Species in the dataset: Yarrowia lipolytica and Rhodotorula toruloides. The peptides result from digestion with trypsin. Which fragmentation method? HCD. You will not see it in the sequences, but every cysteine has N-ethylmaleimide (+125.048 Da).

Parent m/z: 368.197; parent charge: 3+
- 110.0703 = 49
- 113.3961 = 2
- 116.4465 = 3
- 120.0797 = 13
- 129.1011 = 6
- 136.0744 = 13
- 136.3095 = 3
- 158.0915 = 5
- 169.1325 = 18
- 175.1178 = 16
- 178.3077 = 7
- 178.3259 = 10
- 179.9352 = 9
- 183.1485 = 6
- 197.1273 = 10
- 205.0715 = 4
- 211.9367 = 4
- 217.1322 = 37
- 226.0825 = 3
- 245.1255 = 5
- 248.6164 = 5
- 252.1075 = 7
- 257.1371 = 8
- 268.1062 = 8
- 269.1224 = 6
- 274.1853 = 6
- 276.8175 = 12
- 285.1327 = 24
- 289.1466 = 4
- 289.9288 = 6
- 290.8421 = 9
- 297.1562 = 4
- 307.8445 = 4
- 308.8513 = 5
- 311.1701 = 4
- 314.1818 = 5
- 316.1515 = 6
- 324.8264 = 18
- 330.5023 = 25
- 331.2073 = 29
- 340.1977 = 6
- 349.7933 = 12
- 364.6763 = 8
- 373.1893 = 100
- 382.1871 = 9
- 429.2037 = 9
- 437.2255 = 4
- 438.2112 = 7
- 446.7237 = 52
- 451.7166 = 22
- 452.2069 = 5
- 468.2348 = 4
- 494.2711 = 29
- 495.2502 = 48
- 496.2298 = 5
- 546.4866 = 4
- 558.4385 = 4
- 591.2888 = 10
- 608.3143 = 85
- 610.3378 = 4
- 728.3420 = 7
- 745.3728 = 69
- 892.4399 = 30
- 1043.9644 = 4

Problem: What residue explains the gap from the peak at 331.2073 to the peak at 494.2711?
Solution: The gap amounts to 163.0638; the matching residue is tyrosine (Y) at residue mass 163.0633.

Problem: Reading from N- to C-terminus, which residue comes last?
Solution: It is arginine (R).

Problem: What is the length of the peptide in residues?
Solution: 9 residues long.

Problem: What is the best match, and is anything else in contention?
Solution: LPFHNYGVR [99%]

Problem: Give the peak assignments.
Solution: 373.1893 = y6++, 608.3143 = y5+, 745.3728 = y6+, 446.7237 = y7++, 110.0703 = imm. H, 495.2502 = y8++, 217.1322 = internal PF-CO, 892.4399 = y7+, 494.2711 = y4+, 331.2073 = y3+, 330.5023 = y8+++, 285.1327 = internal FH, 175.1178 = y1+, 120.0797 = imm. F, 136.0744 = imm. Y, 591.2888 = y5-NH3+, 382.1871 = internal PFH, 257.1371 = internal FH-CO, 364.6763 = y6-NH3++, 252.1075 = internal HN, 438.2112 = y7-NH3++, 728.3420 = y6-NH3+, 183.1485 = a2+, 274.1853 = y2+, 340.1977 = b3-H2O+, 158.0915 = y1-NH3+, 496.2298 = internal PFHN, 245.1255 = internal PF, 314.1818 = y3-NH3+